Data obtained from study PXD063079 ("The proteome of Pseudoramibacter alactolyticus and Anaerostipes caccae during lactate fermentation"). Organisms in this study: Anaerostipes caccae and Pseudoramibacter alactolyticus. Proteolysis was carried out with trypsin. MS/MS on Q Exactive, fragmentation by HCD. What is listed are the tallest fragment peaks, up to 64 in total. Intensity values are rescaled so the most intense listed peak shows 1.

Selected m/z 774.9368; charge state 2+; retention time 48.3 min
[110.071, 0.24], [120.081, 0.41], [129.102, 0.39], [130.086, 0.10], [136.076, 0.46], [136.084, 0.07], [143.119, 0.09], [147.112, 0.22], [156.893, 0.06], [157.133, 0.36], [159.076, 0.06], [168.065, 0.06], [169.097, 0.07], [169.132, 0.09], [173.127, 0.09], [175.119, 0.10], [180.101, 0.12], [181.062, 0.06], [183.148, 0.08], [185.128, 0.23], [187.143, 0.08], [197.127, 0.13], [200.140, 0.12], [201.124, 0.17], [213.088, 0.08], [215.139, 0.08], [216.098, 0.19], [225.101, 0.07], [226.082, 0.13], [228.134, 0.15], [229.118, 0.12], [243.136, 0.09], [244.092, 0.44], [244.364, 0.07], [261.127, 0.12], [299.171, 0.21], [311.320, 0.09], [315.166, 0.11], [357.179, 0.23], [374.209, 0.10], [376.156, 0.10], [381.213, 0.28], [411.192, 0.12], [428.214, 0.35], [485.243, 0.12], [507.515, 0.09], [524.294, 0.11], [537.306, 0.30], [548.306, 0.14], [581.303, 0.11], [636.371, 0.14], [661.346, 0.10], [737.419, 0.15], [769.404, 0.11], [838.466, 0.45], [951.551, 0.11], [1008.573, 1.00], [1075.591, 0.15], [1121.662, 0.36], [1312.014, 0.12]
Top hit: ALNELGITTVGVFSK
Conf.: 99%
Formula: C70H117N17O22; Calculated monoisotopic mass: 1547.8559 Da; Explained intensity: 67%; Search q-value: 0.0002; Source protein: Pyruvate carboxylase (pyc, B0MJ44); Position in protein: 24-38; Measured neutral mass: 1547.859 Da; Residues the ladder does not order: A1-L2, G11-V12, F13-S14
Fragment annotation: y1 (147.11) | y3 (381.21) | y5 (537.31) | y6 (636.37) | y7 (737.42) | y8 (838.47) | y9 (951.55) | y10 (1008.57) | y11 (1121.66) | b2 (185.13) | b3 (299.17) | b4 (428.21) | y1-H2O (129.10) | y1-NH3 (130.09) | b4-NH3 (411.19) | a2 (157.13) | int(TV-CO) (173.13) | int(IT-CO) (187.14) | int(IT-H2O) (197.13) | int(LN-CO) (200.14) | int(TV) (201.12) | int(IT) (215.14) | int(NE-CO) (216.10) | int(NE-H2O) (226.08) | int(LN) (228.13) | int(EL) (243.14) | int(NE) (244.09) | int(LNE) (357.18) | imm. F (120.08)